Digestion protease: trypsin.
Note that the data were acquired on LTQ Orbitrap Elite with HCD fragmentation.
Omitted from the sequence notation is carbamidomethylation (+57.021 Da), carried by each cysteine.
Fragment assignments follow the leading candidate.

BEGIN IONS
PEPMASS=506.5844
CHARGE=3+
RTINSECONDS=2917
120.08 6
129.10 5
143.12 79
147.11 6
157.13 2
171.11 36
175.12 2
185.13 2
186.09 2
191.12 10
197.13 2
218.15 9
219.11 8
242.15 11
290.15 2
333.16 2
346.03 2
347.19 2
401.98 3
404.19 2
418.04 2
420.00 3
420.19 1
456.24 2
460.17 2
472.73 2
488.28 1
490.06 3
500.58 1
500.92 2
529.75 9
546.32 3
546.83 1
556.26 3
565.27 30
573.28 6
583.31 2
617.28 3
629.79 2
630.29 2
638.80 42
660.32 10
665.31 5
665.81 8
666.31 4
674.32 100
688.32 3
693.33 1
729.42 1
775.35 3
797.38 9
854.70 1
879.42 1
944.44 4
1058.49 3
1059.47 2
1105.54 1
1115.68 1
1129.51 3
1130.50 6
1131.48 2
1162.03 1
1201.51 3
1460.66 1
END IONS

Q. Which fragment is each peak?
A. 147.11 (y1 +K), 218.15 (y2 +A), 347.19 (y3 +E), 573.28 (y5 +PE), 660.32 (y6 +S), 797.38 (y7 +H), 944.44 (y8 +F), 472.73 (y8^2), 1058.49 (y9 +N), 529.75 (y9^2), 1129.51 (y10 +A), 565.27 (y10^2), 638.80 (y11^2 +F), 674.32 (y12^2 +A), 171.11 (b2 +GL), 242.15 (b3 +A), 129.10 (y1-H2O), 556.26 (y5-NH3), 629.79 (y11-H2O^2), 630.29 (y11-NH3^2), 665.31 (y12-H2O^2), 665.81 (y12-NH3^2), 143.12 (a2), 500.58 (p-H2O^3), 500.92 (p-NH3^3), 157.13 (int. LA-CO), 185.13 (int. LA), 186.09 (int. AN), 191.12 (int. AF-CO), 219.11 (int. AF), 290.15 (int. AFA), 333.16 (int. FAN), 404.19 (int. AFAN), 120.08 (imm. F)

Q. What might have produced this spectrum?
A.
1. GLAFANFHSPEEAK	near certain, 99%

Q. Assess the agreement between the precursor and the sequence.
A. The error is +0.2 ppm, given a calculated m/z of 506.5843.

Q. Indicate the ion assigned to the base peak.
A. Identity of m/z 674.32: y12^2 - the last 12 residues (AFANFHSPEEAK), charge 2+.

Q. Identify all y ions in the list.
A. y1, y2, y3, y5, y6, y7, y8, y9, y10, y11 and y12.